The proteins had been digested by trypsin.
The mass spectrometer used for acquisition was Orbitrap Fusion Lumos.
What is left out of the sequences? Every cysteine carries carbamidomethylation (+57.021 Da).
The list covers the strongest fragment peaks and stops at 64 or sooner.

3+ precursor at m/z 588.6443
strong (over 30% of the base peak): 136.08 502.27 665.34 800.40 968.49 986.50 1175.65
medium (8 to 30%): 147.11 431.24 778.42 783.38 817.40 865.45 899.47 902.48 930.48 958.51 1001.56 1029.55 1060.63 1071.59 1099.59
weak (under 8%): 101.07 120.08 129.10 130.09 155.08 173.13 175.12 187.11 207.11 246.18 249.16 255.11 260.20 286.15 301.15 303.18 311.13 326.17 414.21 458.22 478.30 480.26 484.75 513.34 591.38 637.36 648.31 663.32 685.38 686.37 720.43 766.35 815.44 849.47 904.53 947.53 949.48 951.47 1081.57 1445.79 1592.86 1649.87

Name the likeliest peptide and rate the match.
NGFRPLDVSLYAQQR
Estimated confidence: 0.99

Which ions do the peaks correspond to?
175.12  y1
303.18  y2
431.24  y3
502.27  y4
665.34  y5
778.42  y6
865.45  y7
1445.79  y12
1592.86  y13
1649.87  y14
685.38  b6
800.40  b7
899.47  b8
986.50  b9
1099.59  b10
286.15  y2-NH3
414.21  y3-NH3
648.31  y5-NH3
458.22  b4-NH3
783.38  b7-NH3
968.49  b9-H2O
484.75  b9-H2O^2
1081.57  b10-H2O
958.51  a9
1071.59  a10
187.11  internal VS
326.17  internal PLD
101.07  imm. Q
120.08  imm. F
136.08  imm. Y

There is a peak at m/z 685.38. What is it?
The peak at m/z 685.38 comes from b6, that is, the first 6 residues (NGFRPL), charge 1+.

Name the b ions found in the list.
b6, b7, b8, b9 and b10.